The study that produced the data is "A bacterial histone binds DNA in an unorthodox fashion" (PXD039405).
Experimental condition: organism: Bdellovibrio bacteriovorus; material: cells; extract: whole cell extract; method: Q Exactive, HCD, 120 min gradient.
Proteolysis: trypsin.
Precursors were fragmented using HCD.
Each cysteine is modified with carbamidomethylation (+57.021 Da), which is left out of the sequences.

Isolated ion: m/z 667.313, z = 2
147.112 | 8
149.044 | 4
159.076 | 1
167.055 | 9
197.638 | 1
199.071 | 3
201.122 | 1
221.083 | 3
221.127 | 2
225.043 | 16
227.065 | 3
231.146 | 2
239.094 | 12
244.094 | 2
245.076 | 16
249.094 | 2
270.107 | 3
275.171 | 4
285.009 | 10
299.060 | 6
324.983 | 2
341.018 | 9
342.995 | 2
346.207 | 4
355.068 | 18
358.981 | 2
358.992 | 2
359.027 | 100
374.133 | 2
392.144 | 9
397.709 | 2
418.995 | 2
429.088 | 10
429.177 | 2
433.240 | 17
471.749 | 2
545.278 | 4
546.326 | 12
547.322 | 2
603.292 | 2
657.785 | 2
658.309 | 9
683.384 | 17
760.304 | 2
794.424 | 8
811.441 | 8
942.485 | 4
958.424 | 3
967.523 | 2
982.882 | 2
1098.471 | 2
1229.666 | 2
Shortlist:
#1 EDFMQHISAGAK (99%)
Mods: none
Monoisotopic mass: 1332.6132 Da
Share of listed intensity explained: 33%
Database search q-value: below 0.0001
From protein: Glyceraldehyde-3-phosphate dehydrogenase (B9G79_13380, A0A1Z3NAJ6)
Location: 103-114
Neutral mass: 1332.611 Da
Stretches of unproven order: E1-D2, G10-A11
Matched peaks:
m/z 147.112: y1 +K
m/z 275.171: y3 +GA
m/z 346.207: y4 +A
m/z 433.240: y5 +S
m/z 546.326: y6 +I
m/z 683.384: y7 +H
m/z 811.441: y8 +Q
m/z 942.485: y9 +M
m/z 471.749: y9^2
m/z 545.278: y10^2 +F
m/z 245.076: b2 +ED
m/z 392.144: b3 +F
m/z 201.122: y2-NH3
m/z 397.709: y8-NH3^2
m/z 227.065: b2-H2O
m/z 374.133: b3-H2O
m/z 1098.471: b10-H2O
m/z 658.309: parent-H2O^2